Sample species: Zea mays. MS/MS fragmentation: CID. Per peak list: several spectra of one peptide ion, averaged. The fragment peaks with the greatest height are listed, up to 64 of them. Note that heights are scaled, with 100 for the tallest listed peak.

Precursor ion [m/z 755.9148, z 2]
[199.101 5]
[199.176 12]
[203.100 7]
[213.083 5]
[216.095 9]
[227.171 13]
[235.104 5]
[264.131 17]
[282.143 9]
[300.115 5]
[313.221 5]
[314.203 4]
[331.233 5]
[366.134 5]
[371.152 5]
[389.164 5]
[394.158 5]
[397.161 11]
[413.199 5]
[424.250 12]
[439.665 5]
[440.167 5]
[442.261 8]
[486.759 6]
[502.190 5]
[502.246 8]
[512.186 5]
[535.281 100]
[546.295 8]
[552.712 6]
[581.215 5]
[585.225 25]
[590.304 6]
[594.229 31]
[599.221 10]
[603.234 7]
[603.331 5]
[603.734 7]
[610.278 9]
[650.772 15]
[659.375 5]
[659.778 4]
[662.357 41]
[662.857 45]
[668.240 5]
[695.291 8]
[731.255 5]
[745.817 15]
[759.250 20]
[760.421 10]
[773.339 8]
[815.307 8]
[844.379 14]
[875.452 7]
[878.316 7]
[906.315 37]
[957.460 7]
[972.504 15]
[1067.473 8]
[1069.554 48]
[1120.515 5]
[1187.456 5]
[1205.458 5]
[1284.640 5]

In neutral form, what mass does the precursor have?
Result 1509.815 Da; calc: (m/z − 1.00728) × 2.

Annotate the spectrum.
y5 = 546.295; y6 +I = 659.375; y7 +T = 760.421; y8 +D = 875.452; y9 +P = 972.504; y9^2 = 486.759; y10 +P = 1069.554; y10^2 = 535.281; y12 +SQ = 1284.640; b2 +IL = 227.171; b3 +S = 314.203; b4 +Q = 442.261; y11-18^2 = 590.304; b4-18 = 424.250; a2 = 199.176

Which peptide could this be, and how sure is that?
ILSQPPDTINGSIR (99%)

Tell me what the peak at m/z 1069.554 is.
m/z 1069.554 is labelled y10, which refers to the last 10 residues (PPDTINGSIR), charge 1+.